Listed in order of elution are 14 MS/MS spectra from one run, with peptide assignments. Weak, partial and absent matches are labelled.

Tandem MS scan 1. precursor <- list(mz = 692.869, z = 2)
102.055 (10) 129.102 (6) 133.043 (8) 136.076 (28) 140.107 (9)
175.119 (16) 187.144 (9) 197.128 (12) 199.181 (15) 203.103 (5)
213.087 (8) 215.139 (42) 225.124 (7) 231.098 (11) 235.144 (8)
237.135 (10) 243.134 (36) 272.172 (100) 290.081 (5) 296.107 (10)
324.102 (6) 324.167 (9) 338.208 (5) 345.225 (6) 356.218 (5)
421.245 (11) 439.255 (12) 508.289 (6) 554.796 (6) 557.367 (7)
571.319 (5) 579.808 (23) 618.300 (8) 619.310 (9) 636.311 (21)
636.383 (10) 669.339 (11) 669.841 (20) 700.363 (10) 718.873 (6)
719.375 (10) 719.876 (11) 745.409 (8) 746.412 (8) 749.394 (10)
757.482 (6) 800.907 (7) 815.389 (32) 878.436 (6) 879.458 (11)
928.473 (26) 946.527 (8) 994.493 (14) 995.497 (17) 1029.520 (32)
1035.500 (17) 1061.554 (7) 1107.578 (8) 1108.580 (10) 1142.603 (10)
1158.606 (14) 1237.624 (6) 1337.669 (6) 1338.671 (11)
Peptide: ELLTLDEK(prop)DPR (probable, 90%)
PTMs: propionylation on K8 | Intensity explained: 42%
Fragment ions:
mz,ion
175.119,y1
272.172,y2
571.319,y4
700.363,y5
815.389,y6
928.473,y7
1029.520,y8
1142.603,y9
243.134,b2
356.218,b3
225.124,b2-H2O
338.208,b3-H2O
439.255,b4-H2O
102.055,a1
215.139,a2
213.087,int DP

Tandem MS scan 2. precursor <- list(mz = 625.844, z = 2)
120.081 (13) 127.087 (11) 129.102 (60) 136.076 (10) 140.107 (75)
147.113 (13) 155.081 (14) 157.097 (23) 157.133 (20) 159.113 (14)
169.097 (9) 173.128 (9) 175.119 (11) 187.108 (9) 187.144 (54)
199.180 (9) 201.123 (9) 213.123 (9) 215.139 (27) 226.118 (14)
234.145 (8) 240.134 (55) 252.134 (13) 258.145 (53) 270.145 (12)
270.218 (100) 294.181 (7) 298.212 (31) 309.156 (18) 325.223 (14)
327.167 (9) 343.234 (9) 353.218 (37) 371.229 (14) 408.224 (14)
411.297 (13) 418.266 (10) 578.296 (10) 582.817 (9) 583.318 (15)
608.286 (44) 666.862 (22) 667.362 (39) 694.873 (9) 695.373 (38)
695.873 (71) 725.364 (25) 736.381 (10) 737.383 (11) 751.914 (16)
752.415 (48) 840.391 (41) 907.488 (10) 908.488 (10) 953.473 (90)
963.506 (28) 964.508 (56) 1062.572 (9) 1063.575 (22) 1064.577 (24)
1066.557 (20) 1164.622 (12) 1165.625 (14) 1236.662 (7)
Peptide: K(prop)LLDFC(cam)K(prop)SK (probable, 90%)
PTMs: propionylation on K1, carbamidomethylation on C6 and propionylation on K7 | Intensity explained: 30%
Fragment ions:
mz,ion
147.113,y1
234.145,y2
418.266,y3
578.296,y4
725.364,y5
840.391,y6
953.473,y7
1066.557,y8
298.212,b2
411.297,b3
129.102,y1-H2O
157.133,a1
270.218,a2
120.081,imm F

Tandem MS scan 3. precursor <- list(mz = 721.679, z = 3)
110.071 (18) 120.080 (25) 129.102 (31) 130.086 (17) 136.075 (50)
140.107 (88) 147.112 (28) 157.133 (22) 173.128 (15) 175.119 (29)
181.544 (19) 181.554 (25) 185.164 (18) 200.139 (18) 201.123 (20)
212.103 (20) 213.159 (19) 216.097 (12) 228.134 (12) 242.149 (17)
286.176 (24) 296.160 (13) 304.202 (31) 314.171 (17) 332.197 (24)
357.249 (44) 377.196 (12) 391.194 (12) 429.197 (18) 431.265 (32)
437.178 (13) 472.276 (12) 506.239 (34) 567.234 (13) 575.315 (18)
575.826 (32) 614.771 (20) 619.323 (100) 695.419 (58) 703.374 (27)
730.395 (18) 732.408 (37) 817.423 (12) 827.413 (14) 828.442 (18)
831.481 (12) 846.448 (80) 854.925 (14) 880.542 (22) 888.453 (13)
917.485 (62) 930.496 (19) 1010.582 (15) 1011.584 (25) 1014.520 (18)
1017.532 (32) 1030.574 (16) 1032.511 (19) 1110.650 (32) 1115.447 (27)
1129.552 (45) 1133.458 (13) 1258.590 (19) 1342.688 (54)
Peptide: EGGPNPEHNSNLANILEVCR (probable, 90%)
PTMs: none | Intensity explained: 32%
Fragment ions:
mz,ion
175.119,y1
377.196,y3
506.239,y4
619.323,y5
732.408,y6
846.448,y7
917.485,y8
1030.574,y9
854.925,y15²⁺
1133.458,b11
567.234,b11²⁺
828.442,y7-H2O
437.178,b5-H2O
1115.447,b11-H2O
614.771,b12-H2O²⁺
216.097,a3
212.103,int GGP
110.071,imm H

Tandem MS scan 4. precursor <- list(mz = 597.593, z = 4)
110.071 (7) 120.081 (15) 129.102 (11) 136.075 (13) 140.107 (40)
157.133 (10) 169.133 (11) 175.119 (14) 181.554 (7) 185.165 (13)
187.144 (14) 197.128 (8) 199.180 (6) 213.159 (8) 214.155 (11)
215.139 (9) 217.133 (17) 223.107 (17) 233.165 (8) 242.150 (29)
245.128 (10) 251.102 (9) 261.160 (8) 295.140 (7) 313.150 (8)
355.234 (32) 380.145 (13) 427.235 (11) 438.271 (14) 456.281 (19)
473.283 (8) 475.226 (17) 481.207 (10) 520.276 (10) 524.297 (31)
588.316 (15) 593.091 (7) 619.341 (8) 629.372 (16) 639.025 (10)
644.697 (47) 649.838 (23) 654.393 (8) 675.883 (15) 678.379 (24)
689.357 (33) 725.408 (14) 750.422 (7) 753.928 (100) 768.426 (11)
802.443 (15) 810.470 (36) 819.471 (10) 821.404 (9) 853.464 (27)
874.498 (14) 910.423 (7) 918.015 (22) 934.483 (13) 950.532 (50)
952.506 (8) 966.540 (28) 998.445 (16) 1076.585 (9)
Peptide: K(prop)GLTPSQIGVILRDSHGVAQVR (probable, 85%)
PTMs: propionylation on K1 | Intensity explained: 54%
Fragment ions:
mz,ion
175.119,y1
473.283,y4
629.372,y6
853.464,y8
427.235,y8²⁺
619.341,y11²⁺
675.883,y12²⁺
753.928,y14²⁺
810.470,y15²⁺
874.498,y16²⁺
918.015,y17²⁺
966.540,y18²⁺
644.697,y18³⁺
678.379,y19³⁺
242.150,b2
355.234,b3
456.281,b4
768.426,b7
639.025,b18³⁺
438.271,b4-H2O
157.133,a1
214.155,a2
593.091,prec-H2O⁴⁺
185.165,int VI-CO
187.144,int LT-CO
197.128,int LT-H2O
213.159,int VI
215.139,int LT
295.140,int PSQ-H2O
313.150,int PSQ
110.071,imm H

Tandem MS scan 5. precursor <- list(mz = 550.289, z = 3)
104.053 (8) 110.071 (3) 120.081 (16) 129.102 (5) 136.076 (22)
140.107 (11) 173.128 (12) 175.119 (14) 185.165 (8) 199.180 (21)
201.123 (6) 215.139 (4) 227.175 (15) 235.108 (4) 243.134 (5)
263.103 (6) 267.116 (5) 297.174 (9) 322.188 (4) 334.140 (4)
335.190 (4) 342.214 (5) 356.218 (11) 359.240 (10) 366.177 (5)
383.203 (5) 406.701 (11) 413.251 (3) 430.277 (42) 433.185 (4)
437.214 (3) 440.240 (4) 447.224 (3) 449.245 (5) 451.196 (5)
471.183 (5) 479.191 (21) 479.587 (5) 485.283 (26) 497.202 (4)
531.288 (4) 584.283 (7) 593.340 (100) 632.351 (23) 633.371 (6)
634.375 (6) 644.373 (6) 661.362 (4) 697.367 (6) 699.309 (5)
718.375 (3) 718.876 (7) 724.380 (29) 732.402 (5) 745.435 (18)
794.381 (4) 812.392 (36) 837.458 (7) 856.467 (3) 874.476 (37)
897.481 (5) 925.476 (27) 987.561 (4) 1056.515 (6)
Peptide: LDHK(prop)FDLMYAK(prop)R (probable, 90%)
PTMs: propionylation on K4 and propionylation on K11 | Intensity explained: 56%
Fragment ions:
mz,ion
175.119,y1
359.240,y2
430.277,y3
593.340,y4
297.174,y4²⁺
724.380,y5
837.458,y6
366.177,b3
697.367,b5
812.392,b6
406.701,b6²⁺
925.476,b7
1056.515,b8
342.214,y2-NH3
413.251,y3-NH3
794.381,b6-H2O
201.123,a2
897.481,a7
235.108,int YA
263.103,int FD
322.188,int HK(prop)
437.214,int DHK(prop)
447.224,int K(prop)FD
584.283,int DHK(prop)F
104.053,imm M
110.071,imm H
120.081,imm F
136.076,imm Y

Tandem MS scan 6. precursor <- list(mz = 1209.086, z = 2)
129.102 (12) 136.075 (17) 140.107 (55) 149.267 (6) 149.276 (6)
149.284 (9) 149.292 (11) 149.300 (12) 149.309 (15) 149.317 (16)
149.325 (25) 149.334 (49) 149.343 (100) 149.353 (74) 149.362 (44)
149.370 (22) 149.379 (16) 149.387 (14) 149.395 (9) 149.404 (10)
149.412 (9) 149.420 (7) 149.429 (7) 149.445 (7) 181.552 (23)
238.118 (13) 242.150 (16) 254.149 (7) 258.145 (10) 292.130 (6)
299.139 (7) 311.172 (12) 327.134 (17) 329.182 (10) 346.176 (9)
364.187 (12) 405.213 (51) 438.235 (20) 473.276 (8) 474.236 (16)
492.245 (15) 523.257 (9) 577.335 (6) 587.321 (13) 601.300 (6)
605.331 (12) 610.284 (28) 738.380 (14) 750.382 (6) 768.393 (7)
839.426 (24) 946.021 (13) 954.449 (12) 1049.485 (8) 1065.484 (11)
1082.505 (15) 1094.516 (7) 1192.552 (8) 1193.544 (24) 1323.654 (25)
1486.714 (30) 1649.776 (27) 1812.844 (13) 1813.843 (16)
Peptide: YGK(prop)SLYYYIQQDTKGDYQK (probable, 90%)
PTMs: propionylation on K3 | Intensity explained: 42%
Fragment ions:
mz,ion
438.235,y3
610.284,y5
738.380,y6
839.426,y7
954.449,y8
1082.505,y9
1323.654,y11
1486.714,y12
1649.776,y13
1812.844,y14
405.213,b3
492.245,b4
605.331,b5
768.393,b6
1094.516,b8
129.102,y1-H2O
258.145,y2-NH3
1065.484,y9-NH3
1192.552,y10-H2O
1193.544,y10-NH3
474.236,b4-H2O
587.321,b5-H2O
750.382,b6-H2O
577.335,a5
311.172,int GK(prop)S-H2O
329.182,int GK(prop)S
346.176,int SLY-H2O
364.187,int SLY
136.075,imm Y
1813.843,y14 M+1

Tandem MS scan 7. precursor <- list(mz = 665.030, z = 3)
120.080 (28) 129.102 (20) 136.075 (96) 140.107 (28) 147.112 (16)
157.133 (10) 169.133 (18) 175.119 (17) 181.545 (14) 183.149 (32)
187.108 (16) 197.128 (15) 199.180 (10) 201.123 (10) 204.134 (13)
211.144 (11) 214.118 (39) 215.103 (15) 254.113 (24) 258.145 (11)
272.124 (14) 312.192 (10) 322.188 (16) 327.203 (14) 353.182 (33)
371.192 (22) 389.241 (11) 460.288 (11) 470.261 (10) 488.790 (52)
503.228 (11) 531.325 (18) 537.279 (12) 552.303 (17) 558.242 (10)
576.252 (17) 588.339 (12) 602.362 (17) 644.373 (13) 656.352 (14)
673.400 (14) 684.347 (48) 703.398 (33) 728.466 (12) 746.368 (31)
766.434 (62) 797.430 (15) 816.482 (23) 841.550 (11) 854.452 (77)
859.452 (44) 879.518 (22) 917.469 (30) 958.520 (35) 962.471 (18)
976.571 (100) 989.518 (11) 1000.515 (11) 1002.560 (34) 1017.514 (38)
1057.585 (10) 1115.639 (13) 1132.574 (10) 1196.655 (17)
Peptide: K(prop)HSQFIGYPITLYLEK (possible, 45%) or K(prop)HSQFLGYPITLYLEK (possible, 45%)
Fragment ions for the leading candidate:
mz,ion
147.112,y1
389.241,y3
552.303,y4
766.434,y6
879.518,y7
976.571,y8
488.790,y8²⁺
1196.655,y10
322.188,b2
537.279,b4
684.347,b5
797.430,b6
854.452,b7
1017.514,b8
129.102,y1-H2O
258.145,y2-H2O
157.133,a1
656.352,a5
989.518,a8
183.149,int PI-CO
211.144,int PI
312.192,int PIT
588.339,int PITLY
120.080,imm F
136.075,imm Y

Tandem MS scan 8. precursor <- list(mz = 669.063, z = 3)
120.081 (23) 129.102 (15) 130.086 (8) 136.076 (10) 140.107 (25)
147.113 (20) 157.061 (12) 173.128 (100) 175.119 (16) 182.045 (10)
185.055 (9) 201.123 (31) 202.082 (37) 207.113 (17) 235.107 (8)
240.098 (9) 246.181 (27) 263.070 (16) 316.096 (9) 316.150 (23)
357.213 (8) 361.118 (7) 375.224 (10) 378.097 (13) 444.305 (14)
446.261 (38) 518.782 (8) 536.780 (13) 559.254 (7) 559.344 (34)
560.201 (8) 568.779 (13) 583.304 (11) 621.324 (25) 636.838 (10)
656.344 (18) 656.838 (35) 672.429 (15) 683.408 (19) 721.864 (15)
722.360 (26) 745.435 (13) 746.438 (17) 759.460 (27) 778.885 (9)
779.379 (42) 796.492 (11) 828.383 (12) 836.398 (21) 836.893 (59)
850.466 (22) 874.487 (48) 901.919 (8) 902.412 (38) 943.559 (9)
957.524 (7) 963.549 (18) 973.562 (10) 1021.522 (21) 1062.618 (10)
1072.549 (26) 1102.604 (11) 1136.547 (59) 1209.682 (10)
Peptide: K(prop)SK(prop)NILFVITKPDVYK (possible, 40%)
Fragment ions:
mz,ion
147.113,y1
621.324,y5
850.466,y7
963.549,y8
1062.618,y9
1209.682,y10
683.408,b5
796.492,b6
943.559,b7
129.102,y1-H2O
130.086,y1-NH3
120.081,imm F
136.076,imm Y

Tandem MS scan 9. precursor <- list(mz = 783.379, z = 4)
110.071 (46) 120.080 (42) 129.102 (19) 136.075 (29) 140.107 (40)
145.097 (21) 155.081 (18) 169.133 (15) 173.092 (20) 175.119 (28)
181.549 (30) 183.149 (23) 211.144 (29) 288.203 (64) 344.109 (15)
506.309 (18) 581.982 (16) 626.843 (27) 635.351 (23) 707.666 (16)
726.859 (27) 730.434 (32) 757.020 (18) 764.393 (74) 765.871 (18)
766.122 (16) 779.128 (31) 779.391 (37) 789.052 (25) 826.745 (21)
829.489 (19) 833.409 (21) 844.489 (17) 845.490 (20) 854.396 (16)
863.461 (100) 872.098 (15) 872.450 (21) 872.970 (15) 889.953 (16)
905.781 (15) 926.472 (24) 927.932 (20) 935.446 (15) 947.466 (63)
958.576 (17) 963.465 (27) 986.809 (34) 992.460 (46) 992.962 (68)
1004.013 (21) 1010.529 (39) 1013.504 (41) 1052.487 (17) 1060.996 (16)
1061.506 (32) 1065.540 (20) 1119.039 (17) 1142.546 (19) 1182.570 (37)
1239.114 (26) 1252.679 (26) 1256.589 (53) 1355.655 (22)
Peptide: ATAGDTHLGGEDFDNRLVNHFVEEFK(prop)R (probable, 90%)
PTMs: propionylation on K26 | Intensity explained: 45%
Fragment ions:
mz,ion
175.119,y1
506.309,y3
635.351,y4
764.393,y5
863.461,y6
1010.529,y7
581.982,y13³⁺
1182.570,y19²⁺
1239.114,y20²⁺
872.098,y21³⁺
905.781,y22³⁺
986.809,y25³⁺
173.092,b2
935.446,b18²⁺
992.460,b19²⁺
1060.996,b20²⁺
707.666,b20³⁺
155.081,b2-H2O
1052.487,b20-NH3²⁺
145.097,a2
779.128,prec-NH3⁴⁺
110.071,imm H
120.080,imm F
992.962,b19²⁺ M+1
1061.506,b20²⁺ M+1

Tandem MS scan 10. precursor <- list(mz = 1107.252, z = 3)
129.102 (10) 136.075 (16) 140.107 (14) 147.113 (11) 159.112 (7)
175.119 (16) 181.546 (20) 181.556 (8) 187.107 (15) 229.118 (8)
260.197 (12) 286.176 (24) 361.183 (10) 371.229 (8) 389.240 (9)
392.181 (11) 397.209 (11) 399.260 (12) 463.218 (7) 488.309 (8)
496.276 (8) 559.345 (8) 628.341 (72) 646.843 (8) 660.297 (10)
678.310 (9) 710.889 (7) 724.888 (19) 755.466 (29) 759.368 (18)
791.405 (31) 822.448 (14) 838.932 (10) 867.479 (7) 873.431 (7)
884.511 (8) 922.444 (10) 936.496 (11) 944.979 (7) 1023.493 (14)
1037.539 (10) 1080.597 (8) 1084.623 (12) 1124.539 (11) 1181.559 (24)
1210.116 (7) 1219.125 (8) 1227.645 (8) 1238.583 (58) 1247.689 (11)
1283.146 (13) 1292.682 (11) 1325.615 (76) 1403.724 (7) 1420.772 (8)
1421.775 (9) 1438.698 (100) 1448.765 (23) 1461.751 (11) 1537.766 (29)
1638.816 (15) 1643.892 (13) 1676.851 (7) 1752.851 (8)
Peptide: SVVLMSHLGRPDGVPMPDK(prop)YSLEPVAVELK (probable, 90%)
PTMs: propionylation on K19 | Intensity explained: 39%
Fragment ions:
mz,ion
147.113,y1
260.197,y2
389.240,y3
488.309,y4
559.345,y5
755.466,y7
884.511,y8
1084.623,y10
1247.689,y11
1643.892,y14
822.448,y14²⁺
936.496,y16²⁺
187.107,b2
286.176,b3
399.260,b4
867.479,b8
1080.597,b10
1292.682,b12
646.843,b12²⁺
1448.765,b14
724.888,b14²⁺
1676.851,b16
838.932,b16²⁺
944.979,b18²⁺
1283.146,b23²⁺
129.102,y1-H2O
371.229,y3-H2O
1210.116,b22-NH3²⁺
159.112,a2
1420.772,a14
397.209,int PDK(prop)
463.218,int DK(prop)Y
496.276,int PVAVE
136.075,imm Y
1421.775,a14 M+1

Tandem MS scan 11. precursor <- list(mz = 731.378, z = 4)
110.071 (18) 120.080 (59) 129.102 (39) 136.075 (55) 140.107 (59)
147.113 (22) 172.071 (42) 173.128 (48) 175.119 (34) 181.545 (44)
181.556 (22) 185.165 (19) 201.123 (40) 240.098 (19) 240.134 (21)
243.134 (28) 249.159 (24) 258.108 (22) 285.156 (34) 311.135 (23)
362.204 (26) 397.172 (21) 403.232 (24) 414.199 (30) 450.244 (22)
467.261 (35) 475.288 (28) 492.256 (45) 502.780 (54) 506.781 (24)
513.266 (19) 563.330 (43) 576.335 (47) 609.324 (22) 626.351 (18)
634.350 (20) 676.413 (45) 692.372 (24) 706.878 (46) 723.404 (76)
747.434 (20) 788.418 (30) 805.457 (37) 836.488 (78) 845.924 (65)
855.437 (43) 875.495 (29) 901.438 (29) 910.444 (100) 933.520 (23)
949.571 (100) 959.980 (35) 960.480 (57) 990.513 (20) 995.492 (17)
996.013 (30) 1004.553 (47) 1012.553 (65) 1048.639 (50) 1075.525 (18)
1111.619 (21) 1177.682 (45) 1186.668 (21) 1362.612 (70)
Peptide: K(prop)HQILEQAVEDYAETVHQLSK(prop)TSR (probable, 85%)
PTMs: propionylation on K1 and propionylation on K21 | Intensity explained: 40%
Fragment ions:
mz,ion
175.119,y1
634.350,y5
747.434,y6
875.495,y7
1012.553,y8
506.781,y8²⁺
1111.619,y9
706.878,y12²⁺
845.924,y14²⁺
910.444,y15²⁺
959.980,y16²⁺
995.492,y17²⁺
450.244,b3
563.330,b4
676.413,b5
805.457,b6
403.232,b6²⁺
933.520,b7
467.261,b7²⁺
1004.553,b8
502.780,b8²⁺
901.438,y15-H2O²⁺
110.071,imm H
136.075,imm Y
960.480,y16²⁺ M+1

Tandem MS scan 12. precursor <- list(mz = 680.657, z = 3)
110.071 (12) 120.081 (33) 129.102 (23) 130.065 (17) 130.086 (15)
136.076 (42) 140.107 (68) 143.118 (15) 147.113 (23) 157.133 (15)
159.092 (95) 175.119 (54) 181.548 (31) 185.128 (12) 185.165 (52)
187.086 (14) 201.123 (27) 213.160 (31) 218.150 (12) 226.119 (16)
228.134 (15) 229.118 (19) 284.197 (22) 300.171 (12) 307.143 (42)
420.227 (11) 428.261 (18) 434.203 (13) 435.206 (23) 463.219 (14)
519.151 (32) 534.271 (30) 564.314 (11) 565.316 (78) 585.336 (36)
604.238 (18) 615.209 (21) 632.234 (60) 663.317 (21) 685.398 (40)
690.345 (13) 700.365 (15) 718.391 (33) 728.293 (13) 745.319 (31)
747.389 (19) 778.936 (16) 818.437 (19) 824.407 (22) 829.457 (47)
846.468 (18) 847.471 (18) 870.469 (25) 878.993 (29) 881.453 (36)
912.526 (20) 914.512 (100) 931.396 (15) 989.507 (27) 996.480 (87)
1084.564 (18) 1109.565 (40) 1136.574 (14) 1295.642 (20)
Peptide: C(cam)DENILWLDYK(prop)NIC(cam)K (probable, 90%)
PTMs: carbamidomethylation on C1, propionylation on K11 and carbamidomethylation on C14 | Intensity explained: 39%
Fragment ions:
mz,ion
147.113,y1
307.143,y2
420.227,y3
534.271,y4
718.391,y5
881.453,y6
996.480,y7
1109.565,y8
1295.642,y9
818.437,y12²⁺
519.151,b4
632.234,b5
745.319,b6
931.396,b7
129.102,y1-H2O
130.086,y1-NH3
615.209,b5-NH3
728.293,b6-NH3
604.238,a5
463.219,int DYK(prop)
136.076,imm Y
159.092,imm W

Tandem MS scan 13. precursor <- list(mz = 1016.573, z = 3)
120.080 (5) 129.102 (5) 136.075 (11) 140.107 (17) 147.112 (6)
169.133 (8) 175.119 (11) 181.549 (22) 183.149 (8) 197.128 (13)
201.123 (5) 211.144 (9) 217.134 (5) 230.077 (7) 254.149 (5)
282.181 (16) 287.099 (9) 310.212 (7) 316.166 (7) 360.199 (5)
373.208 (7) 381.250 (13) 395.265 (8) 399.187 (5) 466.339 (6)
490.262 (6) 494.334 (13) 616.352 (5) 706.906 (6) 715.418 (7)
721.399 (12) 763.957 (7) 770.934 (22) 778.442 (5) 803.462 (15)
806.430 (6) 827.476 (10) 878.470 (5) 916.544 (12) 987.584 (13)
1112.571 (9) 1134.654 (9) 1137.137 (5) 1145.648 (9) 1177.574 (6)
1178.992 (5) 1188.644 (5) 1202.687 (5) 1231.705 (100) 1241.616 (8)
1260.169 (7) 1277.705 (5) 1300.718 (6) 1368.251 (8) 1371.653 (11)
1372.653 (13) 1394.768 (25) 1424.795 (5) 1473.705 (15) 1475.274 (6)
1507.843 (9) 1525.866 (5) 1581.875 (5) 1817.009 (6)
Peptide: VPLAIVNK(prop)AHQANQLYPFAISLIESVR (likely, 80%)
Fragment ions:
mz,ion
175.119,y1
490.262,y4
803.462,y7
916.544,y8
987.584,y9
1134.654,y10
1231.705,y11
616.352,y11²⁺
1394.768,y12
1507.843,y13
197.128,b2
310.212,b3
381.250,b4
494.334,b5
706.906,b13²⁺
770.934,b14²⁺
827.476,b15²⁺
1817.009,b16
169.133,a2
466.339,a5
183.149,int PL-CO
201.123,int IS
211.144,int PL
282.181,int PLA
316.166,int PFA
395.265,int PLAI
120.080,imm F
136.075,imm Y

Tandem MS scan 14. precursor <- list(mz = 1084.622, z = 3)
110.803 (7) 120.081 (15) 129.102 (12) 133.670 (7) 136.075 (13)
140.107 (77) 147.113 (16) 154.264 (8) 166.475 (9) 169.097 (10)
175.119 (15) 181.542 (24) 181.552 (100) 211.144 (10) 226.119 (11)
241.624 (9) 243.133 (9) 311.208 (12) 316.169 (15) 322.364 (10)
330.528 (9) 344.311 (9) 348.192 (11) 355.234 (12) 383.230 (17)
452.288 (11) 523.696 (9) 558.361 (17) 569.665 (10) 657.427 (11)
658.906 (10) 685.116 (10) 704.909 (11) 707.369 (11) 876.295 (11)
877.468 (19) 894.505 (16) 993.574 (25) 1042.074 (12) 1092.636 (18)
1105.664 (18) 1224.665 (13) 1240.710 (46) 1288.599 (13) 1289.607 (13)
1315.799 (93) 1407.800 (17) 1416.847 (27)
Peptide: LGPALATGNVVVMK(prop)VAEQTPLTALYVANLIK picked at isotope +1 (possible, 40%)
Fragment ions:
mz,ion
147.113,y1
558.361,y5
657.427,y6
1105.664,y10
1315.799,y12
1416.847,y13
452.288,b5
894.505,b10
993.574,b11
1092.636,b12
1407.800,b14
129.102,y1-H2O
226.119,int GPA
348.192,int ALY
355.234,int K(prop)VA
383.230,int PLTA
136.075,imm Y

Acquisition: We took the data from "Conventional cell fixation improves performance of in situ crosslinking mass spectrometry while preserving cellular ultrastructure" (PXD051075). The study covers Escherichia coli and Homo sapiens. Sample conditions: strain: A549; material: cells; treatment: 4% formaldehyde fixation; dose: 1 mM labeling reagent; time: 30 min labeling; medium: Ham's F-12K with 10% FBS. For digestion, trypsin was used. Data were collected with HCD fragmentation on Orbitrap Eclipse.